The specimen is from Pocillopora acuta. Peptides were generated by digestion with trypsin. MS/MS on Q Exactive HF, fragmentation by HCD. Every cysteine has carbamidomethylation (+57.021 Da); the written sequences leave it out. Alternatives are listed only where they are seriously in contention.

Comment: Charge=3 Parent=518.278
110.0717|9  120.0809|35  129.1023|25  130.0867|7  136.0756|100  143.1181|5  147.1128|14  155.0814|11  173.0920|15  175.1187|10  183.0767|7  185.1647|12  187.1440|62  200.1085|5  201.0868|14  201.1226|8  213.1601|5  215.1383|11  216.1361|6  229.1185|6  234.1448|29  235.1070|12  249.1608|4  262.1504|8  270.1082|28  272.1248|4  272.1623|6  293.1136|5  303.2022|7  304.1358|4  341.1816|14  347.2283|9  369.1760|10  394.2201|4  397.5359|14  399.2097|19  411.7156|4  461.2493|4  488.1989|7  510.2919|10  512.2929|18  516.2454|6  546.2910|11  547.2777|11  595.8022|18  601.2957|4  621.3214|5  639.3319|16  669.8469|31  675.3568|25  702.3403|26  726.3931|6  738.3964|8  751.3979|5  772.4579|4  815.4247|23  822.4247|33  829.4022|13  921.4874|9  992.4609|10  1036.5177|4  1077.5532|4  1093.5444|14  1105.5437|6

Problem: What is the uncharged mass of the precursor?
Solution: 1551.812 Da, the result of (m/z minus 1.00728) times 3.

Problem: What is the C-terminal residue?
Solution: K (lysine).

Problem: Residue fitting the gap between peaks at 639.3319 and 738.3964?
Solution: The gap equals 99.0645 and corresponds to valine (V), which has a residue mass of 99.0684.

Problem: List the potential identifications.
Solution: TITRDDLVEYISK (99%)

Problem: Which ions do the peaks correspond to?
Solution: {"y(1)-H2O": 129.10, "y(1)-NH3": 130.09, "imm. Y": 136.08, "y(1)": 147.11, "internal LV-CO": 185.16, "a(2)": 187.14, "internal IS": 201.12, "internal LV": 213.16, "b(2)": 215.14, "y(2)-H2O": 216.14, "internal DL": 229.12, "y(2)": 234.14, "internal EY": 293.11, "y(3)": 347.23, "b(7)-H2O++": 399.21, "y(4)": 510.29, "y(5)-H2O": 621.32, "y(5)": 639.33, "y(11)++": 669.85, "b(6)": 702.34, "y(12)++": 726.39, "y(6)": 738.40, "b(7)": 815.42}

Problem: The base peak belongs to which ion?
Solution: m/z 136.0756 = imm. Y; the immonium ion of tyrosine.

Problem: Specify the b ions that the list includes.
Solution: b2, b6 and b7.